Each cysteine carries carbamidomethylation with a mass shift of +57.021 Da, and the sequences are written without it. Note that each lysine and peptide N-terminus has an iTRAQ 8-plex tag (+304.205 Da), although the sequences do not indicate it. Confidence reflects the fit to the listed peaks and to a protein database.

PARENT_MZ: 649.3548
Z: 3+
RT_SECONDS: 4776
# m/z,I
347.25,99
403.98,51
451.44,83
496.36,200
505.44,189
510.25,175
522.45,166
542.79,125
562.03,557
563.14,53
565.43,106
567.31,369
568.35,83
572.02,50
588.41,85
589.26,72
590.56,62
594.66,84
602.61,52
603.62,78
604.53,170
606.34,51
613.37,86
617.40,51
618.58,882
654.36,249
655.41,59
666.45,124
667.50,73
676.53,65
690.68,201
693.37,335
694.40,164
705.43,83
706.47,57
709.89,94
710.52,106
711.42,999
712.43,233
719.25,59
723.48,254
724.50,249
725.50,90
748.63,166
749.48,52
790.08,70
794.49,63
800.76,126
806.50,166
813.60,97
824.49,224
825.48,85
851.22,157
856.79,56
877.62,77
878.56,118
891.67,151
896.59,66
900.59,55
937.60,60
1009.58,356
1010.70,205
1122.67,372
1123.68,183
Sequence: LFDESILIGSGYTAR 99%
Molecular formula: C81[13C]7H140N21[15N]O27 | Calculated monoisotopic mass: 1945.0463 Da | Matched intensity: 60% | Protein: Transformation/transcription domain-associated protein (Trrap, A0ABK0M266) | Protein positions: 354-368 | Observed mass: 1945.043 Da | Order not fixed by the main ion series: L1-F2, D3-S5, A14-R15
Peak assignments: 347.25 [y3], 510.25 [y4], 562.03 [b7++], 565.43 [b2], 567.31 [y5], 568.35 [y5 isotope], 618.58 [b8++], 654.36 [y6], 655.41 [y6 isotope], 690.68 [b10++], 709.89 [b11-H2O++], 711.42 [y7], 712.43 [y7 isotope], 800.76 [b12++], 806.50 [y8-H2O], 824.49 [y8], 825.48 [y8 isotope], 851.22 [b13++], 877.62 [b14-H2O++], 896.59 [b5], 937.60 [y9], 1009.58 [b6], 1010.70 [b6 isotope], 1122.67 [b7], 1123.68 [b7 isotope]

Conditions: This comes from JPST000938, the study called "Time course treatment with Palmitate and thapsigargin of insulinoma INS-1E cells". The biological material was derived from Rattus rattus. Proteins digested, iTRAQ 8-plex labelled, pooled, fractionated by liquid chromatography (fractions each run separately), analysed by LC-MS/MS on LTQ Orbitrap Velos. Recorded for this sample: material: INS-1E insulinoma cells; strain: INS-1E. Proteins were cut into peptides with trypsin. Fragmentation: CID; instrument: LTQ Orbitrap Velos. MS2 resolution: low (0.5 m/z tolerance).